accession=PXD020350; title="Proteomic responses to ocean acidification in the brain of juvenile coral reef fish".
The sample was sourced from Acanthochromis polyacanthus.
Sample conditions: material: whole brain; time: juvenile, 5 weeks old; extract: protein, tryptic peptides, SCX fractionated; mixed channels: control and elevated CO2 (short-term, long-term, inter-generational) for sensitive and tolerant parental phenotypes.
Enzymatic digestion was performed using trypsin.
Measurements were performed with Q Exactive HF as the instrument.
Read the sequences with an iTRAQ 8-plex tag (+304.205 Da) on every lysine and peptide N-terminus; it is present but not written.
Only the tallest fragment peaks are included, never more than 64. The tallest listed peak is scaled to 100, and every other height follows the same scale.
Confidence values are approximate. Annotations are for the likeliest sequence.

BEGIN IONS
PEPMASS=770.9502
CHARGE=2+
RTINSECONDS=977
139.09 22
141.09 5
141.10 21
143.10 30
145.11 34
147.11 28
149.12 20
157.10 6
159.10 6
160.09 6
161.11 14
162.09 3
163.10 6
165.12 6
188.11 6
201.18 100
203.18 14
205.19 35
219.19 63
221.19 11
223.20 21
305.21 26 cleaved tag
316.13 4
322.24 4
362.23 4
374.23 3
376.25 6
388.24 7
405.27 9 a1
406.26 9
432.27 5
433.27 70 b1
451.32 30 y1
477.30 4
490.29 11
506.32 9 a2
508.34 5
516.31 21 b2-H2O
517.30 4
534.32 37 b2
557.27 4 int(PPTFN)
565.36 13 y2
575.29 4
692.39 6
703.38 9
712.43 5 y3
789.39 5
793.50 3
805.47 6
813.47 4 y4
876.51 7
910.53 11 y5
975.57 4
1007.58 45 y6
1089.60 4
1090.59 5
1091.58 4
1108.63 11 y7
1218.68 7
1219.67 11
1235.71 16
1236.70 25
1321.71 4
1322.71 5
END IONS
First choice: QTPPTFNK
How sure: very high
PTMs: only the fixed ones
Theoretical neutral mass: 1539.8871 Da
Precursor mass error: -0.8 ppm
Matched intensity: 31%
Cleavages seen: 7 of 7
Order taken from the database: none
Likely interfering peptide: TATNLAVNK (2+), giving b2 at 477.30 | b4 at 692.39 | b5 at 805.47 | b6 at 876.51 | b7 at 975.57